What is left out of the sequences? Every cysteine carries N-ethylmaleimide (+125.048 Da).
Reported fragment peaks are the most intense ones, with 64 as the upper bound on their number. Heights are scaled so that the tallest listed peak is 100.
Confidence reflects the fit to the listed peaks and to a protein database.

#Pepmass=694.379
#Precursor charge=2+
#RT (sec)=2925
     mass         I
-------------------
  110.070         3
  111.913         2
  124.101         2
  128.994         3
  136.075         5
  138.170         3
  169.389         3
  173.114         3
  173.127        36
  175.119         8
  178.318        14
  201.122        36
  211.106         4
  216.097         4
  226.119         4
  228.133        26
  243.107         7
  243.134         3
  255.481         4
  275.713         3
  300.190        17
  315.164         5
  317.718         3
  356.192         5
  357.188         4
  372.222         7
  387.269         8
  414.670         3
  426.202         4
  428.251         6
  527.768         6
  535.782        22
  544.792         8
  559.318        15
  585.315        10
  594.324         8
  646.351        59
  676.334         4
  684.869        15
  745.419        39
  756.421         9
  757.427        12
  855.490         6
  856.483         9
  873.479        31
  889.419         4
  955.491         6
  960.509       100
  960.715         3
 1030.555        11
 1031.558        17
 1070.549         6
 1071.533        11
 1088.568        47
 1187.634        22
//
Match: SIVQSQVSGDLVR [confident, 99%]
PTMs: none; Monoisotopic mass: 1386.7467 Da; Explained intensity: 73%; Cleavages seen: 9 of 12; Order not fixed by the main ion series: S1-I2, G9-D10, L11-V12
Ions assigned: 960.51 is y9+, 646.35 is y6+, 1088.57 is y10+, 745.42 is y7+, 173.13 is a2+, 201.12 is b2+, 873.48 is y8+, 228.13 is VQ internal, 1187.63 is y11+, 535.78 is y10-H2O++, 300.19 is b3+, 559.32 is y5+, 1071.53 is y10-NH3+, 585.32 is y11-H2O++, 594.32 is y11++, 175.12 is y1+, 387.27 is y3+, 544.79 is y10++, 428.25 is b4+, 1070.55 is y10-H2O+, 315.16 is y6-NH3++, 216.10 is QS internal

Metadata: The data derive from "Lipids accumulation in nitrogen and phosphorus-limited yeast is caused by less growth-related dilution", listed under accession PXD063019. Species in the dataset: Yarrowia lipolytica and Rhodotorula toruloides. Recorded for this sample: strain: IFO0880; material: cells; method: label-free data-dependent acquisition, Orbitrap Fusion Lumos. Cleaved with trypsin. Fragmentation by HCD.